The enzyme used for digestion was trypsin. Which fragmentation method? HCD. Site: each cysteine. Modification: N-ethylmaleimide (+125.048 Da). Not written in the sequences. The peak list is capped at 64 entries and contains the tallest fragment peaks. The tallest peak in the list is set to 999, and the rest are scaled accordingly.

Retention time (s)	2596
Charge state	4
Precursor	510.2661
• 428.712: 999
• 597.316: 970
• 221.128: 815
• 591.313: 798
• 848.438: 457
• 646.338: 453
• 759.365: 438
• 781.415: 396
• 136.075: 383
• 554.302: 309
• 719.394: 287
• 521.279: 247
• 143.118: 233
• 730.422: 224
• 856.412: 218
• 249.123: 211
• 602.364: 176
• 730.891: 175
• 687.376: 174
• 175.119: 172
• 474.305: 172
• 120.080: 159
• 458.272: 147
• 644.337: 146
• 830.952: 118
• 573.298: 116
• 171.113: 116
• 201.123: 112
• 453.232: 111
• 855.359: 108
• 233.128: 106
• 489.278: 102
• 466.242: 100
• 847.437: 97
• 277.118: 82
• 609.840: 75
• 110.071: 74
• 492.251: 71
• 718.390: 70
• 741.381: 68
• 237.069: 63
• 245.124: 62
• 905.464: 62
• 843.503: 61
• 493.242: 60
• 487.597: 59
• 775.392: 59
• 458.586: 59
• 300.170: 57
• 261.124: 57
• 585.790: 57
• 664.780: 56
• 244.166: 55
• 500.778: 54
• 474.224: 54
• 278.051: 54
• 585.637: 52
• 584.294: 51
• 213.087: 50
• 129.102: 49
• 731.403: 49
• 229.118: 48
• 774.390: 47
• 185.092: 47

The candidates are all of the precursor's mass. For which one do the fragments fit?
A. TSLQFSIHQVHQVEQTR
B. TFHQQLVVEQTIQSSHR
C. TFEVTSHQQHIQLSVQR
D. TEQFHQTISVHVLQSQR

The answer is TFEVTSHQQHIQLSVQR, option C.

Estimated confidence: almost certain
Peak assignments:
175.119,y1
489.278,y4
602.364,y5
730.422,y6
843.503,y7
687.376,y11 2+
458.586,y11 3+
730.891,y12 2+
487.597,y12 3+
781.415,y13 2+
521.279,y13 3+
830.952,y14 2+
554.302,y14 3+
597.316,y15 3+
646.338,y16 3+
249.123,b2
775.392,b13 2+
609.840,y10-H2O 2+
221.128,a2
201.123,internal VT
229.118,internal EV
277.118,internal FE
110.071,immonium H
120.080,immonium F